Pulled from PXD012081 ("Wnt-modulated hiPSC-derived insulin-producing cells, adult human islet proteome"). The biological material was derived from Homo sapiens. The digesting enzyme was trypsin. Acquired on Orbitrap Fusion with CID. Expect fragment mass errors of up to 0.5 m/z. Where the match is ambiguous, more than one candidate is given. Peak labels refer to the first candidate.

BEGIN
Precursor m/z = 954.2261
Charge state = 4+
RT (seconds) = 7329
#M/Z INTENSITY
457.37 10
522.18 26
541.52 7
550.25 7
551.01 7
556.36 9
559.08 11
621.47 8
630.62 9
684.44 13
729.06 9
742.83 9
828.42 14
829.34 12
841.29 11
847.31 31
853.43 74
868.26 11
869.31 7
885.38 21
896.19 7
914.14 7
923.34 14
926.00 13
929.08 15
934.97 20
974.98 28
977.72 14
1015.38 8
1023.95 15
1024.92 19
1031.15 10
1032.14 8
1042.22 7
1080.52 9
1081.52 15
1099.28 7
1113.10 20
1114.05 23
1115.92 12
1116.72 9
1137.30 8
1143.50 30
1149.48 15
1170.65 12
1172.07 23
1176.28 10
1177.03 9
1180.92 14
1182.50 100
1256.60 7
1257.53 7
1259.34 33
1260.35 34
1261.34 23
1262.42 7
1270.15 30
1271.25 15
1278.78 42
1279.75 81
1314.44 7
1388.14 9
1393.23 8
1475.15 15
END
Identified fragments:
457.37 → b2
550.25 → b8(2+)
556.36 → b3
621.47 → y5
684.44 → b4
868.26 → y7
869.31 → y7+i
934.97 → b15(2+)
1023.95 → y16(2+)
1080.52 → y17(2+)
1081.52 → b8-18
1113.10 → b16(2+)
1115.92 → y18(2+)
1170.65 → b17(2+)
1256.60 → b19(2+)
1259.34 → b9
Top candidate: [TMT6plex]-VQVQDNEGC[Carbamidomethyl]PVEALVK[TMT6plex]DNGNGTYSC[Carbamidomethyl]SYVPR (high)
PTMs: a TMT 6/10/11-plex tag on the N-terminus, carbamidomethylation on C9, a TMT 6/10/11-plex tag on K16 and carbamidomethylation on C25 | Chemical formula: C156[13C]8H259N43[15N]2O55S2 | Theoretical neutral mass: 3812.8504 Da | Precursor error: +6.5 ppm | Explained intensity: 18% | Cleavages seen: 14 of 29 | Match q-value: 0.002 | Order not fixed by the main ion series: V1-Q2, D5-G8, P10-E12, N18-G19, N20-Y23, S24-C25, S26-R30